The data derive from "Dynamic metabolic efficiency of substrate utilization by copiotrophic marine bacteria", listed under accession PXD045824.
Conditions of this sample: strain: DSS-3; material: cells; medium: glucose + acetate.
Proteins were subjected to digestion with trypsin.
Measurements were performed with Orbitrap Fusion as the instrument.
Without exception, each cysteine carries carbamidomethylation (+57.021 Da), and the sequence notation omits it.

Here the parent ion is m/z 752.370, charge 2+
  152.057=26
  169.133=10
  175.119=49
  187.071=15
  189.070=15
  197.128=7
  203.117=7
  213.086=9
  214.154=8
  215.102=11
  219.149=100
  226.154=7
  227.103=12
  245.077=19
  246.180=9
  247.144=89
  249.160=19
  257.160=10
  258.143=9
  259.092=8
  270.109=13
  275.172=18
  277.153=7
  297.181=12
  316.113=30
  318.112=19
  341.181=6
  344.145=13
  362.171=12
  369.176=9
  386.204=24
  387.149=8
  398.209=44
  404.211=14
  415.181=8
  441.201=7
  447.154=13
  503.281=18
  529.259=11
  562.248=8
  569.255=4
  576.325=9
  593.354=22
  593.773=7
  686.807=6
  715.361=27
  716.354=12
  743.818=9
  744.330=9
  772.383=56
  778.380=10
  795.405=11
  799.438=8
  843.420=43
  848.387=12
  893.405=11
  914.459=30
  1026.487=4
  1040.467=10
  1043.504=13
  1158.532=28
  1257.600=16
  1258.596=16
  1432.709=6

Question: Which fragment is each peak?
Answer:
275.172,y_2
404.211,y_3
503.281,y_4
715.361,y_6
772.383,y_7
843.420,y_8
914.459,y_9
1043.504,y_10
1158.532,y_11
1257.600,y_12
247.144,b_2
257.160,y_2-H2O
258.143,y_2-NH3
386.204,y_3-H2O
219.149,a_2
213.086,internal PD
215.102,internal VD
245.077,internal DE
270.109,internal GPD
316.113,internal DEA
344.145,internal VDE
362.171,internal FVD
369.176,internal GPDV
387.149,internal DEAA
415.181,internal VDEA
441.201,internal PDVE
569.255,internal PDVEQ
1258.596,y_12 isotope

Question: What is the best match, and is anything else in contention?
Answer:
- VFVDEAAGPDVEQK | secure, 99%

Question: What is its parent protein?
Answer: Helicase, putative (SPO1417, Q5LTJ7, Ruegeria pomeroyi), residues 581 to 594.

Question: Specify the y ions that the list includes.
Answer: y2, y3, y4, y6, y7, y8, y9, y10, y11 and y12.

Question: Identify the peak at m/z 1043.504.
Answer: Peak at m/z 1043.504, assigned y_10: the last 10 residues (EAAGPDVEQK), charge 1+.